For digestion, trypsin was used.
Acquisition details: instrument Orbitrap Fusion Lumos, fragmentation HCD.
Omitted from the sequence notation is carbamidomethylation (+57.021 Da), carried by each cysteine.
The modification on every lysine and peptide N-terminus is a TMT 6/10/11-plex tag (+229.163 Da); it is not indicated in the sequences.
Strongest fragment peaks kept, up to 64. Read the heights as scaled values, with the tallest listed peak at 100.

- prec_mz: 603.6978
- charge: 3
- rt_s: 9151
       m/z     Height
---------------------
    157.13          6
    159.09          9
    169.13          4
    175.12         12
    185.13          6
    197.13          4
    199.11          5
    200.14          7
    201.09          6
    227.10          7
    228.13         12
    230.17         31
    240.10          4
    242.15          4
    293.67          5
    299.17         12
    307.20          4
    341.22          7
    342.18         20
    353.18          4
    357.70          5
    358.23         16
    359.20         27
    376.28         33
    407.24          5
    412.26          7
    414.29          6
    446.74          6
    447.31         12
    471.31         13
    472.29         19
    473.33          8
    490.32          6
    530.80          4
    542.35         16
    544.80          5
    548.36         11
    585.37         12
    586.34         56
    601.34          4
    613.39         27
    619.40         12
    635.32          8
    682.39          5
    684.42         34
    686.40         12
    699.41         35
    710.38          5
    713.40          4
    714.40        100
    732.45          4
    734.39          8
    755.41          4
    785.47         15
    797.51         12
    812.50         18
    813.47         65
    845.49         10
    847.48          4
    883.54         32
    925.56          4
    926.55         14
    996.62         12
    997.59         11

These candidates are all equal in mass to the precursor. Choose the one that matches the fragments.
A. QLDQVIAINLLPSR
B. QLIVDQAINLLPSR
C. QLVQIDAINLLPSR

Option: A; peptide: QLDQVIAINLLPSR. Matched b and y ions per candidate: 15 for A, 11 for B and 11 for C.

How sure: very high, 99%
Fragment annotation:
ion	m/z
IA-CO internal	157.13
y1	175.12
IA internal	185.13
y4-NH3^2	228.13
whole tag	230.17
AIN internal	299.17
QVI internal	341.22
y3-NH3	342.18
b1	358.23
y3	359.20
QVIA internal	412.26
b2	471.31
y4	472.29
y5	585.37
b3	586.34
y6-NH3	682.39
a4	686.40
y6	699.41
b4	714.40
a5	785.47
y7	812.50
b5	813.47
y8	883.54
b6	926.55
y9	996.62
b7	997.59